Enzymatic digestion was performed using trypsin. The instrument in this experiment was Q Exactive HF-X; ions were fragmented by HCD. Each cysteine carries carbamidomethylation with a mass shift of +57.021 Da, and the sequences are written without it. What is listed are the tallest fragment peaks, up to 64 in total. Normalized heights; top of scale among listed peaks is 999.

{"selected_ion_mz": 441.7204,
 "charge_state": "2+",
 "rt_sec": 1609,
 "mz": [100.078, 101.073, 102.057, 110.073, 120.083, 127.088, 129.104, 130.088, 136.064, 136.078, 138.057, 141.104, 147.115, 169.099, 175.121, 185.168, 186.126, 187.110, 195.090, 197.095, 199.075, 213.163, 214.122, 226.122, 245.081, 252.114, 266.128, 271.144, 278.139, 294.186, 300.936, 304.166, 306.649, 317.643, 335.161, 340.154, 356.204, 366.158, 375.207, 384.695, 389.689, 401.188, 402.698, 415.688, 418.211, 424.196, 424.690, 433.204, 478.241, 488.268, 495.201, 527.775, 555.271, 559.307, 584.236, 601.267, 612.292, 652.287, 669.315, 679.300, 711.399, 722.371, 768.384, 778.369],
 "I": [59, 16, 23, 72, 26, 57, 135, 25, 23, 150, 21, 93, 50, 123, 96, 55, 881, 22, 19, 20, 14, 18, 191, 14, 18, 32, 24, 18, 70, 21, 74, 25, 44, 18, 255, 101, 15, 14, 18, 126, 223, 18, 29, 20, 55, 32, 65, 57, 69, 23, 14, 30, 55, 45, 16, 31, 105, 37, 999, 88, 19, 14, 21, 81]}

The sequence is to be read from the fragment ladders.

Precursor record: m/z 441.7204 | charge 2+ | neutral mass 881.426 Da.

Beginning at water plus a proton (19.018), read the y ions from the C-terminus:
y1 175.121: +156.103 = R
y2 304.166: +129.045 = E
y3 418.211: +114.045 = N
y4 555.271: +137.060 = H
y5 612.292: +57.021 = G
y6 669.315: +57.023 = G
y7 768.384: +99.069 = V
Spacing between the final y ion and MH+: 114.05 = N

b series, N-terminal residue first, counted from a proton (1.007):
b2 214.122: +213.115 = possibly G + R, or N + V (order not shown)
b3 271.144: +57.022 = G

This spectrum was matched to NVGGHNER, which has a computed mass of 881.410 Da.

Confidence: secure, 99%
Matched peaks:
- 102.057: E immonium
- 110.073: H immonium
- 175.121: y1+
- 186.126: a2+
- 195.090: int GH
- 197.095: b2-NH3+
- 214.122: b2+
- 252.114: int HN
- 271.144: b3+
- 278.139: y4++
- 304.166: y2+
- 306.649: y5++
- 335.161: y6++
- 366.158: int GGHN
- 384.695: y7++
- 401.188: y3-NH3+
- 418.211: y3+
- 433.204: parent-NH3++
- 555.271: y4+
- 612.292: y5+
- 652.287: y6-NH3+
- 669.315: y6+
- 768.384: y7+